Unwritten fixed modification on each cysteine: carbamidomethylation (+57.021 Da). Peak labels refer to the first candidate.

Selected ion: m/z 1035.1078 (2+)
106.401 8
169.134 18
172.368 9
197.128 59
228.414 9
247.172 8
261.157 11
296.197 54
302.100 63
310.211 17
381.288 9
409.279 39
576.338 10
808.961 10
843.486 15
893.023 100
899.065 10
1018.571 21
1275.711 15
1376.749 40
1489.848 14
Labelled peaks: 169.134 int(VP-CO), 197.128 int(VP), 261.157 y2, 296.197 int(VPV), 310.211 int(PVI), 409.279 int(VPVI), 576.338 y5, 843.486 y16++, 893.023 y17++, 1018.571 y9, 1275.711 y12, 1376.749 y13, 1489.848 y14
Sequence: QRVPVITGSLTELVTTLNK [90%]
Elemental formula: C91H161N25O29 | Calculated monoisotopic mass: 2068.1892 Da | Cleavages seen: 8 of 18 | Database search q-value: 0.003 | Peptide ends: one end was not made by the enzyme | Residues the ladder does not order: Q1-R2, P4-V5, G8-L10, T11-V14, T15-L17, N18-K19

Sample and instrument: The sample: organism: Liquorilactobacillus hordei; strain: TMW 1.1822; material: whole culture cells; treatment: none (single culture); time: 10 hour; medium: water kefir medium. Proteins were cut into peptides with trypsin. Run on Q Exactive HF, fragmented with HCD.